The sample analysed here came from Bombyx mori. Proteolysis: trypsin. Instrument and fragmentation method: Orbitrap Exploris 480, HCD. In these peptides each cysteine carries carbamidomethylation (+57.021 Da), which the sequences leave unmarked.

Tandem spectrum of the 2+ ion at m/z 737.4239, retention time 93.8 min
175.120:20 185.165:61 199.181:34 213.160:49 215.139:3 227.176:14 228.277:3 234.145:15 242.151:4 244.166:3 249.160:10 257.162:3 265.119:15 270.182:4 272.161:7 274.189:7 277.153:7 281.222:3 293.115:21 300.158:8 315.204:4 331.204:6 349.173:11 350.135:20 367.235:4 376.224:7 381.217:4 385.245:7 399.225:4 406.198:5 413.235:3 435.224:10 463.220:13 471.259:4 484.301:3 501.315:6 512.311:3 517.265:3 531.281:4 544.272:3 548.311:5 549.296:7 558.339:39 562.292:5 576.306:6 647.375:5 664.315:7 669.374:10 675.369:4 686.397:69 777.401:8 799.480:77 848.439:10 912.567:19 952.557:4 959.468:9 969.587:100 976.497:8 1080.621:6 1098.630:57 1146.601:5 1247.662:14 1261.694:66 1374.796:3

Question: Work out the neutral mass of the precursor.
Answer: Taking the proton mass 1.00728 off the m/z and then multiplying by 2 gives 1472.833 Da.

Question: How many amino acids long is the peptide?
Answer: Number of residues: 13.

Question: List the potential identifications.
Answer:
  VLYEGLIQGNIVR (99%)

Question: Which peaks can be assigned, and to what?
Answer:
175.12 y1
185.17 a2
199.18 int(LI-CO)
213.16 b2
227.18 int(LI)
242.15 int(IQ)
249.16 int(LY-CO)
257.16 y2-NH3
265.12 int(YE-CO)
274.19 y2
277.15 int(LY)
293.12 int(YE)
300.16 int(EGL)
350.14 int(YEG)
376.22 b3
406.20 int(LYE)
463.22 int(LYEG)
501.32 y4
558.34 y5
562.29 b5
647.38 a6
669.37 y6-NH3
675.37 b6
686.40 y6
799.48 y7
912.57 y8
952.56 y9-NH3
969.59 y9
1080.62 y10-H2O
1098.63 y10
1261.69 y11